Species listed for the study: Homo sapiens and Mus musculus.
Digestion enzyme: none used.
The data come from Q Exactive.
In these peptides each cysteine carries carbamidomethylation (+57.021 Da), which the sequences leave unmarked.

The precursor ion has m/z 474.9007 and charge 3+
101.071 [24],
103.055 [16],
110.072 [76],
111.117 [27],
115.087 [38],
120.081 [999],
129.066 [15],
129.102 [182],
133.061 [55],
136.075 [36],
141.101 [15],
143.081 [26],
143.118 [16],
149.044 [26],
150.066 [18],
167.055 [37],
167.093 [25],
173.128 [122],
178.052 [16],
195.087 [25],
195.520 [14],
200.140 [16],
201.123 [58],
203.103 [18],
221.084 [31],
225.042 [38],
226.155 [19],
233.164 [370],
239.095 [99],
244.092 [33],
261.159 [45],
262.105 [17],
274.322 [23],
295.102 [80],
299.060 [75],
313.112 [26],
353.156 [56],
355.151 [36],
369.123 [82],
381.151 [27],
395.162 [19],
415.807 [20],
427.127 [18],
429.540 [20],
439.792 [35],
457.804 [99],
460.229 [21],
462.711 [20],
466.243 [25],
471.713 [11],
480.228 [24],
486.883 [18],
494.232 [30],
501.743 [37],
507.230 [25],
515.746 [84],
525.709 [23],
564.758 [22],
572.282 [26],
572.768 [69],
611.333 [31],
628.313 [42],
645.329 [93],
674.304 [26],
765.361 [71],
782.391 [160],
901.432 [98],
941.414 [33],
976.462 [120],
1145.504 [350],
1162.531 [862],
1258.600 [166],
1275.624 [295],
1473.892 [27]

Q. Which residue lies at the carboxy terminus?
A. Asparagine, i.e. N.

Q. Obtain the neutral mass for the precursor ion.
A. It comes to 1421.680 Da, via (m/z − 1.00728) × 3.

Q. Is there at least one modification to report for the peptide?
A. No reportable modification.

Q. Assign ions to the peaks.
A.
| m/z | ion |
|---|---|
| 120.081 | immonium F |
| 1162.531 | y10 |
| 233.164 | a2 |
| 1145.504 | y10-NH3 |
| 1275.624 | y11 |
| 1258.600 | y11-NH3 |
| 782.391 | y6 |
| 976.462 | y8 |
| 901.432 | y7-H2O |
| 645.329 | y5 |
| 110.072 | immonium H |
| 765.361 | y6-NH3 |
| 572.768 | y10-H2O 2+ |
| 133.061 | y1 |
| 261.159 | b2 |
| 628.313 | y5-NH3 |
| 244.092 | y2-H2O |
| 381.151 | int(GEGH) |
| 195.087 | int(GH) |
| 167.093 | int(GH-CO) |
| 480.228 | y8-NH3 2+ |
| 101.071 | immonium Q |
| 460.229 | y7 2+ |
| 262.105 | y2 |

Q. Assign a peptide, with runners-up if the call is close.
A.
#1 FLGEGHHRVQEN - 99%